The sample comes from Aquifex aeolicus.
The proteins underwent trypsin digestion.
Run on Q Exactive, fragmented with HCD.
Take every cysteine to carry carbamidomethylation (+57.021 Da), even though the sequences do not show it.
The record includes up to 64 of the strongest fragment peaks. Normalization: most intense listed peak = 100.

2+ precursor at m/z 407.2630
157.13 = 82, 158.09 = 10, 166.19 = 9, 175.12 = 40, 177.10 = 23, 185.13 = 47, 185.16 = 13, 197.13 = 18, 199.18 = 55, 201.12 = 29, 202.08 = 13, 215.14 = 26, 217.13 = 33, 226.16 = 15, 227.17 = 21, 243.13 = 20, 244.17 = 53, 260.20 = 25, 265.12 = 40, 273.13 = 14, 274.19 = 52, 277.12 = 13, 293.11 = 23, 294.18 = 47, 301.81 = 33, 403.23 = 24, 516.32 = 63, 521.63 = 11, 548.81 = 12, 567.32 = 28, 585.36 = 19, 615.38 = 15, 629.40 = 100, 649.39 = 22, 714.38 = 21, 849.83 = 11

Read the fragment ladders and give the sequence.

Taking the precursor at m/z 407.2630 with its charge of 2+, we get a neutral mass of 812.511 Da.

y series from the C-terminal end, starting value H2O + H+ (19.018):
y1 175.12: +156.10 = R
y2 274.19: +99.07 = V
y3 403.23: +129.04 = E
y4 516.32: +113.09 = L/I
y5 629.40: +113.08 = L/I
MH+ minus the last y ion: 184.12 = a gap, perhaps A + L/I

Together the steps give [184.12]LLEVR, with each open stretch written as its mass. Any L could be I.

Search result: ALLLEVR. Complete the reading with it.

184.12: AL, 184.121 by calculation
The whole peptide comes to 812.512 Da, against 812.511 measured.

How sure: 0.99
Peak annotations:
a2 157.13
y1-NH3 158.09
y1 175.12
b2 185.13
y2 274.19
y3 403.23
y4 516.32
y5 629.40